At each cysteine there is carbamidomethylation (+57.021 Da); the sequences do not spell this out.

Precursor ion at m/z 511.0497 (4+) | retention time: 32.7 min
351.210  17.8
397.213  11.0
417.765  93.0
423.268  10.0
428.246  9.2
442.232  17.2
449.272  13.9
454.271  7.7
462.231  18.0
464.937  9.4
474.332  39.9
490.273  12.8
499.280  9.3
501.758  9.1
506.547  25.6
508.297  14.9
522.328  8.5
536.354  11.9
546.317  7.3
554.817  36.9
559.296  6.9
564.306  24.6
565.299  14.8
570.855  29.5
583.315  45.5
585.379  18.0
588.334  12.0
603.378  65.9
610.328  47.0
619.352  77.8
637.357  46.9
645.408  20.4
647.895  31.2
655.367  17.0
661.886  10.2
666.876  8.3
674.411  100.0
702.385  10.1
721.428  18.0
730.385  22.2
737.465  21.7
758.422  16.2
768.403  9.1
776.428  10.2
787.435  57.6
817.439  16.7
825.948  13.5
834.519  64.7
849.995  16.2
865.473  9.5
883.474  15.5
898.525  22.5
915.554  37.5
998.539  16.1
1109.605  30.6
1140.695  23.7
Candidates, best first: {"QTIKEFGPPKQIAETLIK": "almost certain, 99%"}
PTMs: none; Formula: C94H157N23O27; Calculated mass: 2040.1619 Da; Backbone bonds with an ion: 9 of 17; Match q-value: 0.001; Protein: PsbP-like protein 1, chloroplastic (PPL1, P82538); Residues: 131-148; Residues whose order the peaks leave open: Q1-I3, K4-E5, G7-P8, Q11-I12, T15-K18
Fragment annotation:
y_6: 674.411
y_5: 603.378
b_5-17: 583.315
y_4: 474.332
y_8: 915.554
b_10-18^2: 554.817
y_12^2: 647.895
b_10-17: 1109.605
y_10^2: 570.855
precursor-18^4: 506.547
y_10: 1140.695
y_8-17: 898.525
b_6-17: 730.385
y_13^2: 721.428
b_8-18^2: 442.232
y_15^2: 849.995
b_9: 998.539
b_8-18: 883.474
y_8-18^2: 449.272
b_15-18^2: 825.948
y_9^2: 522.328
b_4-17: 454.271

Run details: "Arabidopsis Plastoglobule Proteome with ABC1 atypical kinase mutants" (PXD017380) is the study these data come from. The sample analysed here came from Arabidopsis thaliana. The sample: strain: Col-0; time: 2.5 weeks growth; medium: soil, 16 hour photoperiod. The proteins underwent trypsin digestion. The mass spectrometer used for acquisition was Q Exactive.